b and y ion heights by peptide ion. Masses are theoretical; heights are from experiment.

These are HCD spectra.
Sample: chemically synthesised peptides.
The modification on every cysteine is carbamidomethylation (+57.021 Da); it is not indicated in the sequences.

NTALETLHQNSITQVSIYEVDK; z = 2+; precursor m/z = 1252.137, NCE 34
147.11	33	y1
216.10	94	b2
262.14	97	y2
287.14	71	b3
361.21	86	y3
400.22	40	b4
490.25	55	y4
605.30	27	b11^2
653.31	100	y5
766.40	31	y6
853.43	85	y7
880.45	54	b8
880.94	26	y15^2
952.50	21	y8
1008.51	81	b9
1122.55	33	b10
1181.60	35	y10
1209.59	53	b11
1322.67	32	b12
1423.72	21	b13
1495.76	34	y13
1551.78	37	b14
1623.82	24	y14
1650.84	28	b15
1760.88	24	y15

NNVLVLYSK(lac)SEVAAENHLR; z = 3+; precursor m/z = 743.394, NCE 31
175.12	63	y1
229.09	100	b2
288.20	13	y2
328.16	77	b3
370.20	16	y6^2
425.26	10	y3
441.25	17	b4
539.30	14	y4
540.31	11	b5
563.29	5	y10^2
663.34	15	y11^2
668.35	8	y5
706.86	23	y12^2
739.38	27	y6
745.40	1	b13^2
788.39	16	y13^2
810.42	58	y7
816.46	14	b7
844.93	8	y14^2
845.44	27	b15^2
894.47	33	y15^2
902.46	6	b16^2
903.49	3	b8
909.49	15	y8
951.01	17	y16^2
1038.53	23	y9
1125.56	47	y10
1325.68	11	y11
1412.71	17	y12
1575.78	7	y13
1689.87	5	b15

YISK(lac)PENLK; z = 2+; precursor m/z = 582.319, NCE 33
147.11	16	y1
260.20	3	y2
277.15	12	b2
300.67	1	y5^2
364.19	2	b3
374.24	12	y3
400.73	2	y6^2
444.25	1	y7^2
500.79	1	y8^2
503.28	3	y4
564.30	2	b4
600.34	100	y5
800.45	10	y6
887.48	80	y7
1000.57	7	y8

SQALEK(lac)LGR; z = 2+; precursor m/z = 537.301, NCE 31
175.12	11	y1
216.10	87	b2
232.14	17	y2
273.17	1	y4^2
287.14	42	b3
337.70	2	y5^2
345.22	13	y3
394.24	3	y6^2
400.22	3	b4
429.76	2	y7^2
529.26	1	b5
545.34	20	y4
674.38	55	y5
729.38	1	b6
787.47	50	y6
858.50	100	y7
899.48	1	b8
986.56	1	y8

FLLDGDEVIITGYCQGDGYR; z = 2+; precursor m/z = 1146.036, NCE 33
175.12	33	y1
261.16	33	b2
374.24	6	b3
395.20	73	y3
489.27	8	b4
510.23	3	y4
546.29	3	b5
567.25	8	y5
661.32	7	b6
695.31	8	y6
790.36	11	b7
855.34	21	y7
889.43	11	b8
1018.40	9	y8
1075.43	52	y9
1176.47	94	y10
1289.56	100	y11
1402.64	76	y12
1501.71	25	y13
1630.75	14	y14
1745.78	4	y15
1802.80	12	y16
1917.83	7	y17

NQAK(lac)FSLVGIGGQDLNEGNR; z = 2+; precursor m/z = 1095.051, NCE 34
175.12	17	y1
243.11	48	b2
289.16	2	y2
314.15	37	b3
346.18	18	y3
475.23	6	y4
514.26	21	b4
589.27	10	y5
661.33	5	b5
702.35	32	y6
721.37	1	y14^2
748.36	3	b6
817.38	7	y7
861.45	2	b7
945.44	3	y8
960.51	2	b8
1002.46	11	y9
1017.54	1	b9
1059.48	68	y10
1172.57	15	y11
1229.59	100	y12
1328.66	37	y13
1441.74	15	y14
1528.77	30	y15
1675.84	26	y16
1875.96	5	y17
1946.99	2	y18